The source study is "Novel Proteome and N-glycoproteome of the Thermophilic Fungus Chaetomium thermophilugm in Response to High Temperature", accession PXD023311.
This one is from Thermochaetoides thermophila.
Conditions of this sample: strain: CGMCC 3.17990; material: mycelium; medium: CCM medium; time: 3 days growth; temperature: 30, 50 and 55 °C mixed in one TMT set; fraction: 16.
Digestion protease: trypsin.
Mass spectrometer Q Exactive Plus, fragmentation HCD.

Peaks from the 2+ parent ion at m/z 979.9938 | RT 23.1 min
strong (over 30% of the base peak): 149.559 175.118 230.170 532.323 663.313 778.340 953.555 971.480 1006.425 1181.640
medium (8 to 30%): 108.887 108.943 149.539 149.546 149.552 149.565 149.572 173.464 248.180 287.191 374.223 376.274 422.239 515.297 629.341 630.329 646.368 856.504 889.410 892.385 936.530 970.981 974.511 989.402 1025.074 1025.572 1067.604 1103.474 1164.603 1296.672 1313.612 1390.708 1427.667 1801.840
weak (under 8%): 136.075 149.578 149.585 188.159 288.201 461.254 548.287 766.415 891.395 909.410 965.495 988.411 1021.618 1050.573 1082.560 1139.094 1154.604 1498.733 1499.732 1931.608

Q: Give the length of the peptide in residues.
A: The peptide has 16 residues.

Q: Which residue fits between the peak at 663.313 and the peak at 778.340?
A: The two peaks differ by 115.027; this matches aspartate (D), residue mass 115.027.

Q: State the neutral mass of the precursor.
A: By the relation M = (m/z − 1.00728) × 2, M is 1957.973 Da.

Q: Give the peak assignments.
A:
m/z 175.118: y1
m/z 288.201: y2
m/z 532.323: y4
m/z 646.368: y5
m/z 856.504: y7
m/z 953.555: y8
m/z 1067.604: y9
m/z 1181.640: y10
m/z 1296.672: y11
m/z 1498.733: y13
m/z 287.191: b1
m/z 374.223: b2
m/z 461.254: b3
m/z 548.287: b4
m/z 663.313: b5
m/z 778.340: b6
m/z 892.385: b7
m/z 1006.425: b8
m/z 1103.474: b9
m/z 1313.612: b11
m/z 1427.667: b12
m/z 515.297: y4-NH3
m/z 629.341: y5-NH3
m/z 936.530: y8-NH3
m/z 1050.573: y9-NH3
m/z 1164.603: y10-NH3
m/z 988.411: b8-H2O
m/z 989.402: b8-NH3
m/z 970.981: parent-H2O^2
m/z 971.480: parent-NH3^2
m/z 422.239: internal NPPI
m/z 230.170: tag ion
m/z 1499.732: y13+i

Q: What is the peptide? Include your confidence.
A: [TMT6plex]-GSSSDDNNPPINPFIR
Conf.: near certain, 99%
Close rivals: none in contention